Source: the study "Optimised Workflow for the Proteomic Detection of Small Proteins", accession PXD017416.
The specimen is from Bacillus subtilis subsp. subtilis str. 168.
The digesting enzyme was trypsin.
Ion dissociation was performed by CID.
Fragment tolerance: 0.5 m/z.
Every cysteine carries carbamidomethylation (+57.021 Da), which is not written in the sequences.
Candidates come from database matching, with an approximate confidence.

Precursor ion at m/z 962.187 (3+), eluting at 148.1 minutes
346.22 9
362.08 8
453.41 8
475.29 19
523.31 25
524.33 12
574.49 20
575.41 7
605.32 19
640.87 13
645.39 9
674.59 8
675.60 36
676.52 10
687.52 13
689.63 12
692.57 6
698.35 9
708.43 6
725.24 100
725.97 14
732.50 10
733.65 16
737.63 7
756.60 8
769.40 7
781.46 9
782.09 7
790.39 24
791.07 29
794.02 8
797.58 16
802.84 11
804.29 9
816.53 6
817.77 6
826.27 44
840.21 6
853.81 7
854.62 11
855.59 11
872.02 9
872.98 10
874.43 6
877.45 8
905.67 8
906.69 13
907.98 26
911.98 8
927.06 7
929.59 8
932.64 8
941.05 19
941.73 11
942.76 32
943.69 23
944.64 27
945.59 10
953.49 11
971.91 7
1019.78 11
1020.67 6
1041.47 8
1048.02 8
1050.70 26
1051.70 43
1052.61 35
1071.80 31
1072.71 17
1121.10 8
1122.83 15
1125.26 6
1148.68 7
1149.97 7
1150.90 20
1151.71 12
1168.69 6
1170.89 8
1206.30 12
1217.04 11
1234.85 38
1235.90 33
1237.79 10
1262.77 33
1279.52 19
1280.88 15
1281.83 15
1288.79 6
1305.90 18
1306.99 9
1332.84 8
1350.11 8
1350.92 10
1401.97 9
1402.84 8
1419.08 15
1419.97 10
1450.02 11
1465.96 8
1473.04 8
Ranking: {"[Delta:H(2)C(2)]-KGLAGLSEEQVAASVIAYEPIWAIGTGK": "65%"}
Fragment matches: 732.50 y7, 942.76 y9 +PI, 1071.80 y10 +E, 1234.85 y11 +Y, 1305.90 y12 +A, 1419.08 y13 +I, 874.43 y17++, 1051.70 y20++ +EQV, 1217.04 y23++ +LSE, 453.41 b5, 826.27 b17++, 907.98 b18++ +Y, 1288.79 y12-NH3, 675.60 b14-H2O++, 725.24 b15-H2O++, 1280.88 b13 or y25++, 943.69 y9 iso1, 1072.71 y10 iso1, 1235.90 y11 iso1, 1306.99 y12 iso1, 1419.97 y13 iso1